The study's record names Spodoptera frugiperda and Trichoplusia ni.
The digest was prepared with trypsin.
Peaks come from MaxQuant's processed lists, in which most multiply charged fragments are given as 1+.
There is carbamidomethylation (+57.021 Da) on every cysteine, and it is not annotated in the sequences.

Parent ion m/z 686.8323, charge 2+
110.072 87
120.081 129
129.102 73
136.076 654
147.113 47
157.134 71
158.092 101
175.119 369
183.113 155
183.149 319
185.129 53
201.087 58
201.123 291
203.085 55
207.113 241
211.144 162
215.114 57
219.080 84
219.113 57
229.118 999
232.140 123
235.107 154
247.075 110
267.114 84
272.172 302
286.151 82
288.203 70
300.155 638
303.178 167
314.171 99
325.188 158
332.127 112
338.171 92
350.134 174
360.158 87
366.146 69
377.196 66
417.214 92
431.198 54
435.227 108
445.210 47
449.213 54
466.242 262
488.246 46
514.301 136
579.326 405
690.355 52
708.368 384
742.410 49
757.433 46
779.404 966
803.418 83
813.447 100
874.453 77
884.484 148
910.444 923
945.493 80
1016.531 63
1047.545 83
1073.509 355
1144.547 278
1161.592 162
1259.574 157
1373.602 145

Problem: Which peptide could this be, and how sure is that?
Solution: LDAYMAELYAGR
How sure: 0.99

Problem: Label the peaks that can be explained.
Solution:
136.076 → immonium Y
158.092 → y1-17
175.119 → y1
201.087 → int(AE)
201.123 → a2
203.085 → int(MA)
207.113 → int(AY-28)
215.114 → y2-17
229.118 → b2
232.140 → y2
235.107 → int(AY)
286.151 → y3-17
300.155 → b3
303.178 → y3
314.171 → int(AEL)
332.127 → int(MAE)
350.134 → int(DAY)
366.146 → int(AYM)
445.210 → b4-18
449.213 → y4-17
466.242 → y4
579.326 → y5
690.355 → y6-18
708.368 → y6
779.404 → y7
910.444 → y8
1073.509 → y9
1144.547 → y10
1259.574 → y11

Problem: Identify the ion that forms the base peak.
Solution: The identity of the m/z 229.118 peak is b2: the first 2 residues (LD), charge 1+.

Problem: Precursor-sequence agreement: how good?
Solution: The computed m/z is 686.8319; the error is therefore +0.6 ppm.